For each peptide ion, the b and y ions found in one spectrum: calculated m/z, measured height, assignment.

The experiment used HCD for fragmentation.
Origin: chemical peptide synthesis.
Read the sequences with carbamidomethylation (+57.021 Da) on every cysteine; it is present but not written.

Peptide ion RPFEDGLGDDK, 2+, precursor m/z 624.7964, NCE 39
(147.11 62)[y1] (254.16 11)[b2] (262.14 100)[y2] (351.66 2)[b6++] (377.17 12)[y3]
(401.23 6)[b3] (408.21 1)[b7++] (434.19 21)[y4] (436.72 1)[b8++] (530.27 15)[b4]
(546.75 1)[y10++] (604.29 14)[y6] (645.30 69)[b5] (702.32 59)[b6] (719.32 4)[y7]
(815.40 13)[b7] (848.36 3)[y8] (872.43 19)[b8] (987.45 50)[b9] (995.43 3)[y9]
(1092.48 3)[y10] (1102.48 22)[b10]

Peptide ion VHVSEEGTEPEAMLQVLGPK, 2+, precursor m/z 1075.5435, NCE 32
(147.11 15)[y1] (237.13 100)[b2] (244.17 11)[y2] (301.19 23)[y3] (336.20 63)[b3]
(414.27 20)[y4] (423.24 7)[b4] (513.34 11)[y5] (552.28 13)[b5] (681.32 16)[b6]
(738.34 5)[b7] (755.35 3)[b14++] (839.39 7)[b8] (968.43 24)[b9] (1182.66 4)[y11]
(1509.69 4)[b14] (1598.81 3)[y15]

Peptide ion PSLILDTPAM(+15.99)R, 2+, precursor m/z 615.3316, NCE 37
(175.12 14)[y1] (185.09 81)[b2] (298.18 100)[b3] (322.15 1)[y2] (393.19 1)[y3]
(411.26 20)[b4] (490.24 15)[y4] (524.34 2)[b5] (591.29 52)[y5] (639.37 2)[b6]
(706.32 31)[y6] (819.40 39)[y7] (932.49 17)[y8] (1045.57 5)[y9] (1132.60 6)[y10]

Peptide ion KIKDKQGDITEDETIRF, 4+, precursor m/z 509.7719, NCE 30
(166.09 32)[y1] (242.19 5)[b2] (268.66 10)[y4++] (322.19 32)[y2] (370.28 3)[b3]
(371.23 3)[b6++] (376.55 3)[b10+++] (419.57 4)[b11+++] (435.27 65)[y3] (457.26 17)[b8++]
(457.91 10)[b12+++] (513.80 24)[b9++] (534.61 4)[b14+++] (536.32 100)[y4] (564.32 40)[b10++]
(572.30 3)[b15+++] (624.33 8)[b16+++] (628.85 30)[b11++] (665.36 28)[y5] (686.36 57)[b12++]
(750.88 18)[b13++] (780.39 28)[y6] (801.40 4)[b14++] (909.43 6)[y7] (913.51 3)[b8]

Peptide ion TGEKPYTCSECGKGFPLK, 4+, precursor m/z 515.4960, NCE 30
(147.11 33)[y1] (159.08 32)[b2] (260.20 6)[y2] (288.12 8)[b3] (357.25 20)[y3]
(416.21 5)[b4] (428.20 6)[y11+++] (453.75 12)[y8++] (518.27 7)[y9++] (548.59 14)[y14+++]
(561.34 12)[y5] (561.78 43)[y10++] (591.29 24)[y15+++] (634.30 12)[y16+++] (641.80 51)[y11++]
(653.31 100)[y17+++] (676.33 13)[b6] (692.32 29)[y12++] (746.46 7)[y7] (773.86 14)[y13++]
(777.38 9)[b7] (778.33 7)[b14++] (822.38 90)[y14++] (851.86 10)[b15++] (906.49 7)[y8]

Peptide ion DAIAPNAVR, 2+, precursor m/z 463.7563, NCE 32
(175.12 9)[y1] (187.07 22)[b2] (274.19 2)[y2] (278.66 31)[y5++] (300.16 26)[b3]
(314.18 4)[y6++] (345.22 3)[y3] (371.19 2)[b4] (459.27 8)[y4] (556.32 100)[y5]
(627.36 86)[y6] (740.44 22)[y7]

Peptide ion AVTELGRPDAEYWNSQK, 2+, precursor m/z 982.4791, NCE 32
(147.11 45)[y1] (171.11 31)[b2] (272.16 16)[b3] (275.17 12)[y2] (362.20 23)[y3]
(401.20 19)[b4] (476.25 15)[y4] (662.33 12)[y5] (727.41 70)[b7] (939.49 95)[b9]
(1010.53 12)[b10] (1139.57 84)[b11] (1237.55 11)[y10] (1302.63 100)[b12] (1393.65 8)[y11]
(1488.71 51)[b13] (1602.75 47)[b14] (1689.79 13)[b15]

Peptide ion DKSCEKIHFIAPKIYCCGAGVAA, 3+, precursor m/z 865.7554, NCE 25
(161.09 47)[y2] (244.13 9)[b2] (260.16 7)[y3] (499.74 11)[b8++] (573.27 23)[b9++]
(629.82 45)[b10++] (665.33 56)[b11++] (834.45 16)[b14++] (861.41 15)[b7] (1076.01 14)[b17++]
(1140.04 33)[b19++] (1168.55 100)[b20++] (1169.54 30)[y11] (1218.09 27)[b21++]

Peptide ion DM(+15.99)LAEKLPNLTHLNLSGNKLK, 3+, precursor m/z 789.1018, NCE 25
(147.11 19)[y1] (260.20 20)[y2] (263.07 52)[b2] (376.15 50)[b3] (447.19 32)[b4]
(562.33 40)[y10++] (576.23 21)[b5] (612.86 20)[y11++] (646.39 18)[y6] (690.35 40)[b12++]
(726.42 11)[y13++] (746.90 45)[b13++] (759.47 16)[y7] (774.95 100)[y14++] (803.92 17)[b14++]
(817.41 32)[b7] (831.49 57)[y15++] (860.46 15)[b15++] (873.52 56)[y8] (895.54 71)[y16++]
(960.06 63)[y17++] (986.60 50)[y9] (989.51 12)[b18++] (995.58 70)[y18++] (1052.12 26)[y19++]
(1053.55 25)[b19++] (1110.10 16)[b20++] (1123.66 12)[y10]

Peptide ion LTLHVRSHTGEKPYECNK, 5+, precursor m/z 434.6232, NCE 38
(131.08 12)[y2++] (147.11 66)[y1] (215.14 34)[b2] (261.16 39)[y2] (405.68 34)[y6++]
(421.19 60)[y3] (469.72 7)[y7++] (550.23 56)[y4] (562.76 8)[y9++] (568.94 8)[y14+++]
(614.63 9)[y15+++] (713.29 63)[y5] (810.35 100)[y6]

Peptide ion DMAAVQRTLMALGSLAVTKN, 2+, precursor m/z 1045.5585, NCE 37
(133.06 16)[y1] (247.07 28)[b2] (261.16 100)[y2] (318.11 64)[b3] (362.20 57)[y3]
(389.15 41)[b4] (461.27 11)[y4] (488.22 12)[b5] (559.28 51)[b10++] (594.80 47)[b11++]
(651.34 11)[b12++] (679.85 18)[b13++] (772.38 15)[b7] (873.42 12)[b8] (986.51 34)[b9]
(1117.55 29)[b10] (1188.59 59)[b11] (1301.67 15)[b12]

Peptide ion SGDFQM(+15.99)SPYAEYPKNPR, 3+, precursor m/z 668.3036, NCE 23
(145.06 5)[b2] (260.09 34)[b3] (272.17 1)[y2] (306.18 4)[y5++] (387.72 6)[y6++]
(407.16 17)[b4] (452.24 2)[y7++] (487.76 4)[y8++] (535.21 18)[b5] (569.29 1)[y9++]
(611.36 9)[y5] (617.81 32)[y10++] (661.33 89)[y11++] (682.25 12)[b6] (734.85 100)[y12++]
(769.28 4)[b7] (774.43 3)[y6] (798.88 69)[y13++] (872.41 18)[y14++] (903.47 2)[y7]
(929.93 5)[y15++] (1229.48 2)[b11] (1234.62 1)[y10]